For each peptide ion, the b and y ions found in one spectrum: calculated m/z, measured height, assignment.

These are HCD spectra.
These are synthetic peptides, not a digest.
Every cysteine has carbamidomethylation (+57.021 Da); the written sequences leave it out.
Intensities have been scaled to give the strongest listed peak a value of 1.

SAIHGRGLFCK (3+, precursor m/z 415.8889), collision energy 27
147.113; 0.07 [y1]
159.076; 0.13 [b2]
307.143; 0.06 [y2]
396.727; 0.02 [b8 2+]
409.219; 0.02 [b4]
419.224; 0.25 [y7 2+]
454.212; 0.04 [y3]
470.262; 0.02 [b9 2+]
487.753; 1.00 [y8 2+]
544.295; 0.54 [y9 2+]
550.277; 0.02 [b10 2+]
579.814; 0.11 [y10 2+]
624.317; 0.02 [y5]
837.440; 0.08 [y7]

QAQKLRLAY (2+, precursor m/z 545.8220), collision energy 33
182.081; 0.25 [y1]
200.103; 0.28 [b2]
253.118; 0.16 [y2]
328.162; 0.09 [b3]
363.224; 0.06 [b6 2+]
382.245; 0.09 [y6 2+]
446.274; 0.44 [y7 2+]
455.285; 0.31 [b8 2+]
481.793; 0.19 [y8 2+]
522.303; 0.53 [y4]
635.388; 1.00 [y5]
763.482; 0.81 [y6]
891.541; 0.81 [y7]
962.578; 0.16 [y8]

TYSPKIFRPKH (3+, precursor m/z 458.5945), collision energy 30
156.077; 0.57 [y1]
265.118; 0.26 [b2]
342.701; 0.01 [y5 2+]
352.150; 0.04 [b3]
381.224; 0.05 [y3]
399.243; 0.02 [y6 2+]
463.290; 0.23 [y7 2+]
511.817; 0.51 [y8 2+]
537.326; 0.10 [y4]
555.333; 1.00 [y9 2+]
609.853; 0.12 [b10 2+]
636.864; 0.12 [y10 2+]
684.394; 0.31 [y5]
797.478; 0.29 [y6]
925.573; 0.09 [y7]

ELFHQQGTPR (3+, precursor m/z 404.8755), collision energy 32
136.589; 0.04 [y2 2+]
175.119; 0.91 [y1]
243.134; 0.03 [b2]
272.172; 1.00 [y2]
373.219; 0.15 [y3]
390.202; 0.03 [b3]
412.212; 0.63 [y7 2+]
430.241; 0.63 [y4]
485.746; 0.17 [y8 2+]
558.299; 0.35 [y5]
686.358; 0.78 [y6]

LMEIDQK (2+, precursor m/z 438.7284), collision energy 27
147.113; 0.05 [y1]
245.132; 0.20 [b2]
275.171; 0.23 [y2]
374.174; 0.09 [b3]
382.186; 0.05 [y6 2+]
390.198; 0.15 [y3]
503.282; 0.20 [y4]
632.325; 1.00 [y5]
763.365; 0.59 [y6]

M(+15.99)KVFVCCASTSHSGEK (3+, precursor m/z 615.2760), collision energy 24
147.113; 0.22 [y1]
276.138; 0.37 [b2]
333.177; 0.08 [y3]
373.177; 0.09 [y7 2+]
375.206; 0.34 [b3]
391.190; 0.14 [b6 2+]
416.693; 0.30 [y8 2+]
420.209; 0.23 [y4]
452.212; 0.16 [y9 2+]
471.206; 0.28 [b7 2+]
506.724; 0.25 [b8 2+]
522.274; 0.11 [b4]
532.227; 0.14 [y10 2+]
550.240; 0.11 [b9 2+]
557.268; 0.19 [y5]
600.764; 0.07 [b10 2+]
612.243; 0.71 [y11 2+]
621.343; 0.36 [b5]
644.300; 0.39 [y6]
661.777; 0.23 [y12 2+]
712.810; 0.09 [b12 2+]
735.311; 0.90 [y13 2+]
745.348; 0.48 [y7]
756.326; 0.07 [b13 2+]
781.374; 0.19 [b6]
784.836; 0.79 [b14 2+]
832.380; 1.00 [y8]
848.893; 0.14 [y15 2+]
849.358; 0.32 [b15 2+]
903.417; 0.51 [y9]
941.404; 0.10 [b7]
1012.441; 0.10 [b8]
1063.447; 0.30 [y10]
1223.478; 0.12 [y11]

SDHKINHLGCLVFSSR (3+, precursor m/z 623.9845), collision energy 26
340.125; 0.17 [b3]
416.707; 0.33 [b7 2+]
473.249; 0.67 [b8 2+]
496.251; 0.33 [y4]
501.759; 0.17 [b9 2+]
581.775; 0.17 [b10 2+]
588.303; 0.17 [y10 2+]
595.320; 0.42 [y5]
638.317; 0.17 [b11 2+]
645.325; 0.08 [y11 2+]
687.851; 0.17 [b12 2+]
701.867; 0.25 [y12 2+]
708.404; 0.17 [y6]
765.914; 0.33 [y13 2+]
868.435; 0.17 [y7]
925.456; 1.00 [y8]
1038.540; 0.17 [y9]